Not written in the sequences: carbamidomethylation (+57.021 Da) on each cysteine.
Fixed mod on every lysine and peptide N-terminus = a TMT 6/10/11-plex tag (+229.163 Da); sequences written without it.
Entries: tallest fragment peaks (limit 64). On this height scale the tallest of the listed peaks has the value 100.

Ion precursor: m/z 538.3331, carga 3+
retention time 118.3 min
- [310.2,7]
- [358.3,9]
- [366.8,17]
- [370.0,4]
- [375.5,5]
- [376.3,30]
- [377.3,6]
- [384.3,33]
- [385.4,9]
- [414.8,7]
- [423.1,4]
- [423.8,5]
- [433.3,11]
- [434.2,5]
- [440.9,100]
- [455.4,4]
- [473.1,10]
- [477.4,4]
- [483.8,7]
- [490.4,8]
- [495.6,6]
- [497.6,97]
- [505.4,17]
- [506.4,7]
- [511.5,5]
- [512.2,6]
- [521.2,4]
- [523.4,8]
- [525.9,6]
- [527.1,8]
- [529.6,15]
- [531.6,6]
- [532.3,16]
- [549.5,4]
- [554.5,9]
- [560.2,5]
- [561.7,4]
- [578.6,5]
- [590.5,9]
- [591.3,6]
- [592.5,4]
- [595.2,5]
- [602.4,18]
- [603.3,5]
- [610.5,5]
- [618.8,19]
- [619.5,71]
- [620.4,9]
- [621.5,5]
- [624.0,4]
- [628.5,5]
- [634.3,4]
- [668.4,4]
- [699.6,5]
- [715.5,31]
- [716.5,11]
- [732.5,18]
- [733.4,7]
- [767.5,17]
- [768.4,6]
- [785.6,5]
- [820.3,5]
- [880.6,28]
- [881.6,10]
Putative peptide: NLPNVIINEK at M+1 (90%) or HRKNNEK (5%)
The fragments do not clearly separate these candidates.
Mods: only the fixed ones
Chemical formula: C67[13C]8H128N16[15N]2O20
Explained intensity: 68%
Cleavages seen: 6 of 9
Fragment assignments (top candidate):
| m/z | ion |
|---|---|
| 358.3 | y1-H2O |
| 366.8 | y4²⁺ |
| 376.3 | y1 |
| 377.3 | y1 M+1 |
| 384.3 | b5²⁺ |
| 440.9 | b6²⁺ |
| 473.1 | y6²⁺ |
| 497.6 | b7²⁺ |
| 505.4 | y2 |
| 506.4 | y2 M+1 |
| 532.3 | parent-H2O³⁺ |
| 554.5 | b3 or b8²⁺ |
| 602.4 | y3-NH3 |
| 603.3 | y3-NH3 M+1 |
| 618.8 | b9²⁺ |
| 619.5 | y3 |
| 620.4 | y3 M+1 |
| 668.4 | b4 |
| 732.5 | y4 |
| 733.4 | y4 M+1 |
| 767.5 | b5 |
| 768.4 | b5 M+1 |
| 880.6 | b6 |
| 881.6 | b6 M+1 |

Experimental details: The sample under study is from Homo sapiens. Proteins were subjected to digestion with trypsin. Precursors were fragmented using CID; instrument: Orbitrap Fusion. MS2 resolution: low (0.5 m/z tolerance).